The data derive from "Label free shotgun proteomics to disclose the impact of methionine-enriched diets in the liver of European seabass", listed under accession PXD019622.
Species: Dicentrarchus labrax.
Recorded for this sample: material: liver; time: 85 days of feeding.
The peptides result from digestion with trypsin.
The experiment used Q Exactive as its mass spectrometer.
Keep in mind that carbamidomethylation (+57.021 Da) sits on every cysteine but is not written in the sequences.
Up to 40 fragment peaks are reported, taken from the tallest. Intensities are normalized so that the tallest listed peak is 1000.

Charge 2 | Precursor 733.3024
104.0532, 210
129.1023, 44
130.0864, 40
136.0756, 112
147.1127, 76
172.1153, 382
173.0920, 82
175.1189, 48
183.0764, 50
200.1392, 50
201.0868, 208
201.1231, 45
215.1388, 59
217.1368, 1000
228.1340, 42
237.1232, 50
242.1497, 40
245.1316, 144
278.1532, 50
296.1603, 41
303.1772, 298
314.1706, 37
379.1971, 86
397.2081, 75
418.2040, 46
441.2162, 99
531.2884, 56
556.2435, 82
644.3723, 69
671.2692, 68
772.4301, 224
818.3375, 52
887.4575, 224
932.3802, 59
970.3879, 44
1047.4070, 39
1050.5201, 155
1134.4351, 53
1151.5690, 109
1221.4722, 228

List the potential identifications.
* MISSDNFDDYMK: very strong, 99%

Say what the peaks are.
104.0532,imm M
129.1023,y1-H2O
130.0864,y1-NH3
136.0756,imm Y
147.1127,y1
201.1231,int. IS
217.1368,a2
245.1316,b2
278.1532,y2
441.2162,y3
556.2435,y4
671.2692,y5
818.3375,y6
932.3802,y7
1047.4070,y8
1134.4351,y9
1221.4722,y10
Apparently also in the isolation window: EALTYDGALLDQR (2+, m/z 732.87): y1 175.1189, b2 201.0868, y2 303.1772, b3 314.1706, y3 418.2040, y4 531.2884, y5 644.3723, y7 772.4301, y8 887.4575, y9 1050.5201, y10 1151.5690